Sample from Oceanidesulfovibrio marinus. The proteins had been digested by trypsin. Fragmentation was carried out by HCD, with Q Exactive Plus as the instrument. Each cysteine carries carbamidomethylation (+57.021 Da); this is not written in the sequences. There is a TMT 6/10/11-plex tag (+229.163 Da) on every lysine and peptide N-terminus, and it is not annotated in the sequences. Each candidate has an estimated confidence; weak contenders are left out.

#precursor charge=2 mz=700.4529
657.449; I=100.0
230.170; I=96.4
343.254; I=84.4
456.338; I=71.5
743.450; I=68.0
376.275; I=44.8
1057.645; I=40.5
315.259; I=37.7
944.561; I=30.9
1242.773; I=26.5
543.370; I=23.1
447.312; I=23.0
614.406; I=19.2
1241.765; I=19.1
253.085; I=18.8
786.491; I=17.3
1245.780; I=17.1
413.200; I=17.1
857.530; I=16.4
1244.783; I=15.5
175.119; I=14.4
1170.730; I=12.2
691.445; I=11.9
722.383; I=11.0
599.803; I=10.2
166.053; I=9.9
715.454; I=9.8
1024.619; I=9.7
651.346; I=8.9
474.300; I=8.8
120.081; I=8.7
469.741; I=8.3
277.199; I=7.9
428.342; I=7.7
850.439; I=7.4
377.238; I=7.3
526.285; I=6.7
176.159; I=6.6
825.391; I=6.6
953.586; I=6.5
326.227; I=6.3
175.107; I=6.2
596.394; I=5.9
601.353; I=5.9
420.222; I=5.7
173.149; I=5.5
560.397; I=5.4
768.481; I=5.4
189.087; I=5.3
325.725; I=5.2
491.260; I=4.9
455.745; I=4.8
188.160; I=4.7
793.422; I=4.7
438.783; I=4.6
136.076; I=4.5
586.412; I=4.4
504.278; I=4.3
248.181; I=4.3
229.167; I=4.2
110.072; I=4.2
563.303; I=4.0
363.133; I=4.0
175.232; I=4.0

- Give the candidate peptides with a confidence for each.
  ILSAEPLAK (confidence 0.99)

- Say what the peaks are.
    230.17 cleaved tag
  315.26 a1+
  343.25 b1+
  376.28 y1+
  428.34 a2+
  447.31 y2+
  456.34 b2+
  543.37 b3+
  560.40 y3+
  586.41 a4+
  596.39 b4-H2O+
  614.41 b4+
  657.45 y4+
  691.45 precursor-H2O++
  715.45 a5+
  743.45 b5+
  768.48 y5-H2O+
  786.49 y5+
  857.53 y6+
  944.56 y7+
  953.59 b7+
  1024.62 b8+
  1057.65 y8+

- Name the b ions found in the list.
  b1, b2, b3, b4, b5, b7 and b8.